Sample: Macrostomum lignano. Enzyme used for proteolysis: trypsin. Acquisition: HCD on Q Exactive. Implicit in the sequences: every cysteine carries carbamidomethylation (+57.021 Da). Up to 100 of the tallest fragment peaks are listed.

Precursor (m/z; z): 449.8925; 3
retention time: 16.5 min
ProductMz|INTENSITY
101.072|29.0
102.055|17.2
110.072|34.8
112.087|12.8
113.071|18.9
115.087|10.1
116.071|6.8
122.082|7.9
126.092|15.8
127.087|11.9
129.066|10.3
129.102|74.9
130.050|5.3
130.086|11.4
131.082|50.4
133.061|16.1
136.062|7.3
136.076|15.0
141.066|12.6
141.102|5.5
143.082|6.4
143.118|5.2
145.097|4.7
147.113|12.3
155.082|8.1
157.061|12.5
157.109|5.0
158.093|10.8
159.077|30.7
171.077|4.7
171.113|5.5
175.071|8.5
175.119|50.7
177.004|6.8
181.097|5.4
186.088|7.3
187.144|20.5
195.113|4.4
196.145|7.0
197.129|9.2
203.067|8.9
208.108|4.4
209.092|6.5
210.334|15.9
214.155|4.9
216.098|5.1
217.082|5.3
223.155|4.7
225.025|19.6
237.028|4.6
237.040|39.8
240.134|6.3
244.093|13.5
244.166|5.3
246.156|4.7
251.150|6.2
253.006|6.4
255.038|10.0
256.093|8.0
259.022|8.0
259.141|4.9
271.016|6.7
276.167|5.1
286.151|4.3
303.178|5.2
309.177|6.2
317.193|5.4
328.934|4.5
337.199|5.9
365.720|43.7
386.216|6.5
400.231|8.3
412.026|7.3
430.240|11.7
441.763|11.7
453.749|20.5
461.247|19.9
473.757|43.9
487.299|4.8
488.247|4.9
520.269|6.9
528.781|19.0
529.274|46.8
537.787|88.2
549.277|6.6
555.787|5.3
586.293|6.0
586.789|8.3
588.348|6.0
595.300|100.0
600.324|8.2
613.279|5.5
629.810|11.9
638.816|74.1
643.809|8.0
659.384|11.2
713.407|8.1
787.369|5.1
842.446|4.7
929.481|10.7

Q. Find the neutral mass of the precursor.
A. Applying (m/z − 1.00728) × 3 yields 1346.656 Da.

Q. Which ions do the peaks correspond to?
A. [(175.119, "y1"), (276.167, "y2"), (461.247, "y4"), (309.177, "y5(2+)"), (365.720, "y6(2+)"), (430.240, "y7(2+)"), (473.757, "y8(2+)"), (537.787, "y9(2+)"), (595.300, "y10(2+)"), (638.816, "y11(2+)"), (159.077, "b2"), (157.109, "y1-18"), (158.093, "y1-17"), (259.141, "y2-17"), (386.216, "y3-18"), (600.324, "y5-17"), (713.407, "y6-17"), (842.446, "y7-17"), (929.481, "y8-17"), (528.781, "y9-18(2+)"), (529.274, "y9-17(2+)"), (586.293, "y10-18(2+)"), (586.789, "y10-17(2+)"), (629.810, "y11-18(2+)"), (141.066, "b2-18"), (256.093, "b3-18"), (131.082, "a2"), (175.071, "internal SD-28"), (186.088, "internal GQ"), (203.067, "internal SD"), (216.098, "internal QS"), (217.082, "internal SE"), (244.093, "internal DQ"), (101.072, "immonium Q"), (102.055, "immonium E"), (112.087, "immonium R-17")]

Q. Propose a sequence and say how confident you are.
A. ASDQSELRGQTR
Confidence: 99%

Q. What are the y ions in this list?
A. y1, y2, y4, y5, y6, y7, y8, y9, y10 and y11.

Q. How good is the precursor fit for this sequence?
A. m/z (calc) = 449.8919; error = +1.3 ppm.

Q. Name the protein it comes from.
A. Nucleolin (A0A1I8GPG4), residues 318 to 329; number of other genes with the same peptide: 2.

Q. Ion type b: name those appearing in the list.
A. b2.